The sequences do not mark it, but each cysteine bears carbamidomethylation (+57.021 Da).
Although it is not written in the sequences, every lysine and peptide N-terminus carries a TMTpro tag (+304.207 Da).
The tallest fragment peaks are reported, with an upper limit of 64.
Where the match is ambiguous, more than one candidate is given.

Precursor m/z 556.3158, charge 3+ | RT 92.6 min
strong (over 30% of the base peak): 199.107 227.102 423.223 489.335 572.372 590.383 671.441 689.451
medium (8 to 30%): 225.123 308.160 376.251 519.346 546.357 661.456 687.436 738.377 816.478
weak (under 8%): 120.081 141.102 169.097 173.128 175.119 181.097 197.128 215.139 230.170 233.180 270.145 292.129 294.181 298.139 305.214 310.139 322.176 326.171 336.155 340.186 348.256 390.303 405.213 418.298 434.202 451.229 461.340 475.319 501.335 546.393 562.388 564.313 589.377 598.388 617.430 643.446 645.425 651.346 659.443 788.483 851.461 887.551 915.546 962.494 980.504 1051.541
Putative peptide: ITPAEISSLFER (prob. 99%)
Modifications: only the fixed ones
Chemical formula: C69[13C]7H124N16[15N]2O23
Error: -0.4 ppm
Intensity explained: 16%
Backbone bonds with an ion: 10 of 11
Labelled peaks: Imm-F (120.081), y1 (175.119), tag ion (305.214), a1 (390.303), b1 (418.298), y3-NH3 (434.202), y3 (451.229), b2-H2O (501.335), b2 (519.346), y4 (564.313), b3-H2O (598.388), y5 (651.346), a4 (659.443), b4 (687.436), y6 (738.377), a5 (788.483), b5 (816.478), y7 (851.461), y8-H2O (962.494), y8 (980.504), y9 (1051.541)

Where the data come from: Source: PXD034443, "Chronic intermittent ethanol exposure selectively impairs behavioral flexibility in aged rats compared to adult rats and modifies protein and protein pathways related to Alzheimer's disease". The sample derives from Rattus norvegicus. Experimental condition: material: hippocampus; time: aged (70 weeks old at start); tmt mix: ethanol gavage and water gavage rats; fraction: 10. Peptides were generated by digestion with trypsin. The instrument used was Q Exactive HF.